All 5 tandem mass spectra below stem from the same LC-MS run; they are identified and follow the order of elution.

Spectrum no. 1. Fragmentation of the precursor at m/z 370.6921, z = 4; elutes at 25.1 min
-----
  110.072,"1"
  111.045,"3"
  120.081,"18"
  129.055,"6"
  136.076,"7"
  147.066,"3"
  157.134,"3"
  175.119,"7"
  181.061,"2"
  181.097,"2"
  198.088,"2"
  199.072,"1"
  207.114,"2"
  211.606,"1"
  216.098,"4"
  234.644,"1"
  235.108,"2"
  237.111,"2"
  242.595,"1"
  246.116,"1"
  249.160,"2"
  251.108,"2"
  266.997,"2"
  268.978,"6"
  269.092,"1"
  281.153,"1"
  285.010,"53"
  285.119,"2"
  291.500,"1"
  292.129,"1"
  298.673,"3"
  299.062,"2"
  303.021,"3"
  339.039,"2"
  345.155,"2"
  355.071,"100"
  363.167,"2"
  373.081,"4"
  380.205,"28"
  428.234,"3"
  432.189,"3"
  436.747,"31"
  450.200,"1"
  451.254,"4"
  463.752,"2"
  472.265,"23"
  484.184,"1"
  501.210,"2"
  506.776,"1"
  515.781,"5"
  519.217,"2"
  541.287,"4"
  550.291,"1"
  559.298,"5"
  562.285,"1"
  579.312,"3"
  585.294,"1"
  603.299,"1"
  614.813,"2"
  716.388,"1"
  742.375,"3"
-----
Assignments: 436.75 y6++, 380.21 y5++, 472.27 y7++, 120.08 imm(F), 175.12 y1, 136.08 imm(Y), 515.78 y8++, 559.30 y9++, 451.25 y3-NH3, 216.10 int. SQ, 579.31 y4-NH3, 428.23 y6-NH3++, 298.67 y4++, 432.19 b4-H2O, 742.38 y5-NH3, 207.11 a2, 198.09 int. SQ-H2O, 463.75 y7-NH3++, 235.11 b2, 614.81 y10-NH3++, 519.22 b5-H2O, 363.17 b3, 345.16 b3-H2O, 110.07 imm(H), 450.20 b4, 291.50 y6+++, 506.78 y8-H2O++, 234.64 y3++, 292.13 int. YQ, 585.29 int. YQHR, 550.29 y9-H2O++
Possible peptides:
- FSQSSALYQHRR - 0.99
Observed mass: 1478.739 Da

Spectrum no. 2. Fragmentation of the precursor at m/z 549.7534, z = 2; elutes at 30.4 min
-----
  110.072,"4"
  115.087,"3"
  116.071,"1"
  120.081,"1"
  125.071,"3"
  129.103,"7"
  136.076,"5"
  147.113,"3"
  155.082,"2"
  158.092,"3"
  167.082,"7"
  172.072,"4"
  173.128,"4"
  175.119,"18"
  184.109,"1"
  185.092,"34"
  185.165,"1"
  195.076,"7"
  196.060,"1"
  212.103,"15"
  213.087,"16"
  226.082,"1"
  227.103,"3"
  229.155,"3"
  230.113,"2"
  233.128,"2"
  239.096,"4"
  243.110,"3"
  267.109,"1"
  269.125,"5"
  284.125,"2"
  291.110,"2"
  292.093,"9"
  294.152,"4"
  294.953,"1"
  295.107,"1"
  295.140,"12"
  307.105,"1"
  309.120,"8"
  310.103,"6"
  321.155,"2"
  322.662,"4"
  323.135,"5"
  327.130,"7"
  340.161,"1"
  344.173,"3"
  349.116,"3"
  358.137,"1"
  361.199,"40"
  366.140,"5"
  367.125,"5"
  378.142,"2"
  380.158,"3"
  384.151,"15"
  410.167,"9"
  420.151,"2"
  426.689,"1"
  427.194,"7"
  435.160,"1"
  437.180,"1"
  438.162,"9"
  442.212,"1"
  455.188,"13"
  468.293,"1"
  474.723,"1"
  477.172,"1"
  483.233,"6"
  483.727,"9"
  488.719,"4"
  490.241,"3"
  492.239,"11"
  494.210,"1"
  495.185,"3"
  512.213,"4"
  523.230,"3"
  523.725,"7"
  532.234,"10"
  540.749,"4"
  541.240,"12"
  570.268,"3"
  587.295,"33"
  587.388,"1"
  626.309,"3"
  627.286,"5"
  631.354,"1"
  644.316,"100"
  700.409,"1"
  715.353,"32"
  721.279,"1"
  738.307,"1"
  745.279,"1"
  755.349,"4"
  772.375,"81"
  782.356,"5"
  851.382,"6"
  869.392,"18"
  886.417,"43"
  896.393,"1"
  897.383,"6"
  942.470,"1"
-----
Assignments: 644.32 y5, 772.38 y7, 886.42 y8, 361.20 y2, 185.09 a2, 587.30 y4, 715.35 y6, 869.39 y8-NH3, 175.12 y1, 213.09 b2, 384.15 b4, 212.10 int. PN, 455.19 b5, 541.24 prec-NH3++, 492.24 y9++, 438.16 b5-NH3, 483.73 y9-NH3++, 309.12 b3-H2O, 427.19 a5, 195.08 b2-H2O, 327.13 b3, 310.10 b3-NH3, 483.23 y9-H2O++, 366.14 b4-H2O, 627.29 y5-NH3, 269.13 int. PNG, 367.13 b4-NH3, 322.66 y5++, 512.21 b6, 172.07 int. NG, 540.75 prec-H2O++, 755.35 y7-NH3, 243.11 int. NGA, 490.24 y3, 158.09 y1-NH3, 495.19 b6-NH3, 344.17 y2-NH3, 227.10 int. PE, 570.27 y4-NH3, 626.31 y5-H2O, 284.13 int. GPE, 155.08 int. GP, 738.31 b8, 437.18 b5-H2O, 184.11 int. PN-CO, 721.28 b8-NH3, 340.16 int. PNGA
Possible peptides:
- DPNGAGPEWR - 0.99
Observed mass: 1097.492 Da

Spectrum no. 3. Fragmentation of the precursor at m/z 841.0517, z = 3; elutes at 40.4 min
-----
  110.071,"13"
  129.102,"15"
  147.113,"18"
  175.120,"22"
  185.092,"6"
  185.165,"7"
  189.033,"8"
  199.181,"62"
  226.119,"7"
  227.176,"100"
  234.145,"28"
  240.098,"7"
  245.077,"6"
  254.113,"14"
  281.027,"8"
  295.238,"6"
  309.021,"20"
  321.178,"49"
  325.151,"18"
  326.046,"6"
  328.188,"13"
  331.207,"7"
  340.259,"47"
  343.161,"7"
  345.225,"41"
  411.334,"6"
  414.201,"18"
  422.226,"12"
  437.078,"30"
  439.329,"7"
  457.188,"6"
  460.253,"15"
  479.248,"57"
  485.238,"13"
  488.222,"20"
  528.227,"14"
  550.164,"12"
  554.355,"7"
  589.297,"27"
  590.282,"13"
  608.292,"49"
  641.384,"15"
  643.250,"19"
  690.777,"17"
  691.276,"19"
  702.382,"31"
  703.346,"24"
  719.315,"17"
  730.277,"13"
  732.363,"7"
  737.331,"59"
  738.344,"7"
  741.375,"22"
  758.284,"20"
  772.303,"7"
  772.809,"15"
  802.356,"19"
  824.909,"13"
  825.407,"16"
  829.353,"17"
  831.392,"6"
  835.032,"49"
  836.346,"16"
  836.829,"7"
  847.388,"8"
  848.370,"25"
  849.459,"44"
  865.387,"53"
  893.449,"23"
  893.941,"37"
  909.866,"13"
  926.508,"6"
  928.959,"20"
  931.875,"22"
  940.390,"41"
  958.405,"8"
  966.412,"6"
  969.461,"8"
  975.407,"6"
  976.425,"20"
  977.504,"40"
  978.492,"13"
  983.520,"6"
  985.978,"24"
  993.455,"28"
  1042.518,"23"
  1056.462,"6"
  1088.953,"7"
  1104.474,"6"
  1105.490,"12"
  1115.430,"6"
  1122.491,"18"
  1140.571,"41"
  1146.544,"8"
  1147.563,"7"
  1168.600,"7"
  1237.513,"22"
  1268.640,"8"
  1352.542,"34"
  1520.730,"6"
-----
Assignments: 227.18 b2, 199.18 a2, 737.33 y7, 479.25 y5, 865.39 y8, 321.18 y3, 608.29 y6, 835.03 prec-NH3+++, 340.26 b3, 940.39 y18++, 1352.54 y12, 234.15 y2, 993.46 y9, 848.37 y8-NH3, 1237.51 y11, 931.88 y18-NH3++, 976.43 y9-NH3, 488.22 y9-H2O++, 1122.49 y10, 147.11 y1, 719.32 y7-H2O, 129.10 y1-H2O, 641.38 b6, 528.23 int. PGMGNA, 590.28 y6-H2O, 328.19 int. LVD, 422.23 y4, 847.39 y8-H2O, 439.33 b4, 1168.60 b12, 554.36 b5, 926.51 b9, 1104.47 y10-H2O, 983.52 b10, 457.19 int. PGMGN, 245.08 int. DE, 411.33 a4, 185.09 int. SP
Possible peptides:
- ILLVDSPGMGNADDEQQEEGTSSK selected as M+1 - 0.90
Observed mass: 2520.133 Da (M+1 peak)

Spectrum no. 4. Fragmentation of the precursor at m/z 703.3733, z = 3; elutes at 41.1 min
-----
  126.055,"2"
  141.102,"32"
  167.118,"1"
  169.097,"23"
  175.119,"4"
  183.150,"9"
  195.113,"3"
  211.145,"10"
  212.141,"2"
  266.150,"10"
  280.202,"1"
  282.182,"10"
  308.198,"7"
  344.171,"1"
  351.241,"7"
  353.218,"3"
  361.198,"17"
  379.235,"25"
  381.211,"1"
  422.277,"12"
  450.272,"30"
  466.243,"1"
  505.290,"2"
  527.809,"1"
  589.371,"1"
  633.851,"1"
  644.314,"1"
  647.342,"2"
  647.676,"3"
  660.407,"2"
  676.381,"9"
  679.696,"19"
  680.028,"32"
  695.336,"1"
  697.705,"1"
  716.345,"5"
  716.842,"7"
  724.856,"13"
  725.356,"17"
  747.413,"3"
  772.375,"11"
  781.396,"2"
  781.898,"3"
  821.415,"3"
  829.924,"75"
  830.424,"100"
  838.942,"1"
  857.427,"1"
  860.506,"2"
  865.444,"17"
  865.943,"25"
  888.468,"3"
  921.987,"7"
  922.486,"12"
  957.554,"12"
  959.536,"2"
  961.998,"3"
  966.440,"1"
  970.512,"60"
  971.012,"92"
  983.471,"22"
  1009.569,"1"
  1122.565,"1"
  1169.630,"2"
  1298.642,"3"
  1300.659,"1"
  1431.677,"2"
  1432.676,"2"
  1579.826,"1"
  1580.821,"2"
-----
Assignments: 830.42 y15++ isotope, 971.01 y18++ isotope, 829.92 y15++, 970.51 y18++, 680.03 y19+++ isotope, 141.10 a2, 450.27 b5, 865.94 b18-NH3++, 379.24 b4, 169.10 b2, 983.47 y9, 679.70 y19+++, 865.44 y16++, 361.20 y2, 725.36 y13++ isotope, 724.86 y13++, 422.28 a5, 922.49 y17++ isotope, 772.38 y7, 282.18 int. PLA, 266.15 b3, 211.15 int. PL, 183.15 int. PL-CO, 676.38 int. PLPPRD, 921.99 y17++, 308.20 int. PPL, 351.24 a4, 716.84 y13-NH3++ isotope, 716.35 y13-NH3++, 175.12 y1, 821.42 y15-NH3++, 195.11 int. PP, 647.68 y18+++ isotope, 781.90 y14++ isotope, 962.00 y18-NH3++, 1432.68 y13-NH3 isotope, 781.40 y14++, 1431.68 y13-NH3, 647.34 y18+++, 660.41 b7, 167.12 int. PP-CO, 644.31 y5, 466.24 int. PPRD, 589.37 int. PPLAPL, 344.17 y2-NH3, 966.44 y9-NH3
Possible peptides:
- APPLAPLPPRDPNGAGPEWR - 0.99
Observed mass: 2107.098 Da

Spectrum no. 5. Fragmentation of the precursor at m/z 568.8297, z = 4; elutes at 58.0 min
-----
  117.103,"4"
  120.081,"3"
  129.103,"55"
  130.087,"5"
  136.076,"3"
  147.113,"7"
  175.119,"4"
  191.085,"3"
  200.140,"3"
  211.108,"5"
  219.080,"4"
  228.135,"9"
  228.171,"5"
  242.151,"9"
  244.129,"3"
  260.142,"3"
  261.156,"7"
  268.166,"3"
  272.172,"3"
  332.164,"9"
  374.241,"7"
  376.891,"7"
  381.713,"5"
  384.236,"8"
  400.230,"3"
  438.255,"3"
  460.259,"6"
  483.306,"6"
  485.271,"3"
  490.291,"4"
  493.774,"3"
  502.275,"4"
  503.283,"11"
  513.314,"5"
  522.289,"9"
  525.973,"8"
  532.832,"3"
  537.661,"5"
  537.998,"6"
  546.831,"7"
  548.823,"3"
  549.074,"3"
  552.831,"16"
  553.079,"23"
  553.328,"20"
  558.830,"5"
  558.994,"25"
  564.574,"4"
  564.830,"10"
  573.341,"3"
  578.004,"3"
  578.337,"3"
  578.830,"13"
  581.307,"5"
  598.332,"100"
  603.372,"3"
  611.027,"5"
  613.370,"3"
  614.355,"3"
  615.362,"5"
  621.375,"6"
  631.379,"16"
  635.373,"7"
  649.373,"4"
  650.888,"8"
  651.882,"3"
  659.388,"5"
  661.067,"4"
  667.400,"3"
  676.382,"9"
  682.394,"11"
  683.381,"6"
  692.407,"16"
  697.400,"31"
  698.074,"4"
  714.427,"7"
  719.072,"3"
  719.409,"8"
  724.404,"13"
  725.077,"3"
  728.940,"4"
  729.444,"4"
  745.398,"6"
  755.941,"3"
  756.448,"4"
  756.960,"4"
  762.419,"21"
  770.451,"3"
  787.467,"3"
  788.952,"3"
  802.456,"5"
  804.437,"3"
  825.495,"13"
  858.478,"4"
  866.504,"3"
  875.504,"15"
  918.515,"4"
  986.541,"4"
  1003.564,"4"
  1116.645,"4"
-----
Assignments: 598.33 b5, 129.10 y1-H2O, 697.40 b6, 558.99 y14+++, 553.08 prec-CH4SO++++ isotope, 762.42 y6, 553.33 prec-CH4SO++++ 2nd isotope, 631.38 y5, 692.41 y12-CH4SO++, 552.83 prec-CH4SO++++, 875.50 y7, 825.50 b7, 724.40 y12++, 578.83 b10++, 503.28 y4, 564.83 prec-NH3++++ isotope, 228.14 int. VQ, 332.16 int. M[+15.9949]AI, 522.29 b9++, 242.15 int. LQ, 650.89 y11++, 384.24 b3, 525.97 y13+++, 261.16 y2, 147.11 y1, 374.24 y3, 635.37 b11++, 483.31 b4, 745.40 y6-NH3, 460.26 int. KM[+15.9949]AI, 558.83 y9++, 228.17 int. VK, 381.71 y6++, 130.09 y1-NH3, 581.31 b5-NH3, 986.54 y8-NH3, 1003.56 y8, 756.45 b13++ isotope, 858.48 y7-NH3, 1116.65 y9, 219.08 int. M[+15.9949]A, 564.57 prec-NH3++++, 120.08 b2-NH3++, 614.36 y5-NH3, 613.37 y5-H2O, 200.14 int. VQ-CO, 485.27 y4-H2O, 755.94 b13++, 244.13 y2-NH3, 493.77 y8-NH3++, 260.14 int. MK, 438.26 y7++, 191.09 int. M[+15.9949]A-CO
Possible peptides:
- RVQVDVKM[+15.9949]AILQIMKELNK - 0.99
Observed mass: 2271.290 Da

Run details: Material from Homo sapiens was analysed. Cleaved with trypsin. MS2 fragmentation method: HCD.